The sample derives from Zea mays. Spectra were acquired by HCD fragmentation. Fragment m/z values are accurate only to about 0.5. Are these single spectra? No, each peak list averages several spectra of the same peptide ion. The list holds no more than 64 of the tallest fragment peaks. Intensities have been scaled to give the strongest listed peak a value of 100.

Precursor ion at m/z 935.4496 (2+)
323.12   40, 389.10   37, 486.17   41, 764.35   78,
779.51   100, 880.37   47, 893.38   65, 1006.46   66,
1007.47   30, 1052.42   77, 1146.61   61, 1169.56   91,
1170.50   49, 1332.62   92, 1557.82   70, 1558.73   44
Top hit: NTPPQYYLEGFHFTR - 0.90
Modified residues: none; Theoretical neutral mass: 1868.8846 Da; Share of listed intensity explained: 69%; Order taken from the database: N1-P3, P4-Q5, G10-R15
Peak assignments:
323.12   40 = unassigned, 389.10   37 = unassigned, 486.17   41 = unassigned, 764.35   78 = y6,
779.51   100 = y12^2, 880.37   47 = unassigned, 893.38   65 = y7, 1006.46   66 = y8,
1007.47   30 = y8 13C, 1052.42   77 = unassigned, 1146.61   61 = unassigned, 1169.56   91 = y9,
1170.50   49 = y9 13C, 1332.62   92 = y10, 1557.82   70 = y12, 1558.73   44 = y12 13C